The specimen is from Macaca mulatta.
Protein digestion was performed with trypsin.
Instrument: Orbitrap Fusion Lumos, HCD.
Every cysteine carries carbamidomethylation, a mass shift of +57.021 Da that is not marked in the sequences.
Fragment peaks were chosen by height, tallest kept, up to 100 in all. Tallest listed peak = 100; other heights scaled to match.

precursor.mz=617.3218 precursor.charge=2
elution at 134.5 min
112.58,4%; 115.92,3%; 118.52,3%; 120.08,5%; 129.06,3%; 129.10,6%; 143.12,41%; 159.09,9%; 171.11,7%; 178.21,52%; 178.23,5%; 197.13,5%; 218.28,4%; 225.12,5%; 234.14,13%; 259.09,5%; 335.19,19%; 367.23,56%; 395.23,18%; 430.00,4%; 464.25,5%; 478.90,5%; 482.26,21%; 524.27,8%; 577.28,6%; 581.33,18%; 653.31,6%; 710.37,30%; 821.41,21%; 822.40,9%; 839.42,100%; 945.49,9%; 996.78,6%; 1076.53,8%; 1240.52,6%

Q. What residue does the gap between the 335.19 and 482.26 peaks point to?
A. That is a gap of 147.07, so it matches phenylalanine (F) (residue mass 147.07).

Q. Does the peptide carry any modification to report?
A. Yes, the peptide has cyclisation to pyroglutamate on the N-terminus.

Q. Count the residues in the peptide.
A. It contains 11 residues.

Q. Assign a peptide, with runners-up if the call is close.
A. (pyro)-QLGIEEVFTSK
How sure: almost certain, 99%
Next best: none close

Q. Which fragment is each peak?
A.
120.08,imm F
129.10,y1-H2O
143.12,int. LG-CO
171.11,int. LG
197.13,a2
225.12,b2
234.14,y2
259.09,int. EE
335.19,y3
367.23,a4
395.23,b4
464.25,y4-H2O
482.26,y4
524.27,b5
581.33,y5
653.31,b6
710.37,y6
821.41,y7-H2O
839.42,y7

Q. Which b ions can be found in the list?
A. b2, b4, b5 and b6.